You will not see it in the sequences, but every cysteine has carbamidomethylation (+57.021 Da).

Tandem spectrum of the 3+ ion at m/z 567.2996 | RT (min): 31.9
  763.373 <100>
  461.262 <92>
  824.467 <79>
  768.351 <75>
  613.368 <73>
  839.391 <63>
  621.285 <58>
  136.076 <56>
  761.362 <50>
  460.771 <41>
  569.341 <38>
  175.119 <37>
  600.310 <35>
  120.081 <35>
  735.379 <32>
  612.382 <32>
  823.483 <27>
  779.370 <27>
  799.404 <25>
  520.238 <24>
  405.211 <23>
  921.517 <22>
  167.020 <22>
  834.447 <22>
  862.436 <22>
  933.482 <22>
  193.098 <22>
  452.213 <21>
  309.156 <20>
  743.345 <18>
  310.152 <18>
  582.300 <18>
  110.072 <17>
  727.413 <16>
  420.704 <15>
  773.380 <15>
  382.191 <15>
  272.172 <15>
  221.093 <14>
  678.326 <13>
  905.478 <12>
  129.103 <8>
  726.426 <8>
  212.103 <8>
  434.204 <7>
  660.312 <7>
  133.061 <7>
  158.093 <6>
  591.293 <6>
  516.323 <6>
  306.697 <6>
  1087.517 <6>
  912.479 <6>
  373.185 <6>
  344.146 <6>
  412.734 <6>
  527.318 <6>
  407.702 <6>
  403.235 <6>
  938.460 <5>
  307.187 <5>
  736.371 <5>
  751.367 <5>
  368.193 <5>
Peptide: ATHPPSSTPPNPLLN[Deamidated]R (confidence 0.99)
Chemical formula: C74H118N22O24; Calculated mass: 1698.8689 Da; Error: +4.7 ppm; Share of listed intensity explained: 34%; Bonds covered: 10 of 15; Source protein: Voltage-dependent L-type calcium channel subunit beta-1 (CACNB1, Q02641); Location: 411-426; Taxon: Homo sapiens; Measured neutral mass: 1698.877 Da; Stretches of unproven order: A1-H3, P4-S6, L14-N15
Peak assignments: y8²⁺ 461.26; y7 824.47; y5 613.37; b8-H2O 761.36; y1 175.12; b8 779.37; y8 921.52; int PPN 309.16; b3 310.15; immonium H 110.07; y6 727.41; b7 678.33; b7-H2O 660.31; y1-NH3 158.09; b6 591.29; y4 516.32; b11 1087.52; y7²⁺ 412.73; y3 403.24; y5²⁺ 307.19

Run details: organism=Homo sapiens. Peptides were produced with trypsin as the protease. The fragments were produced by HCD.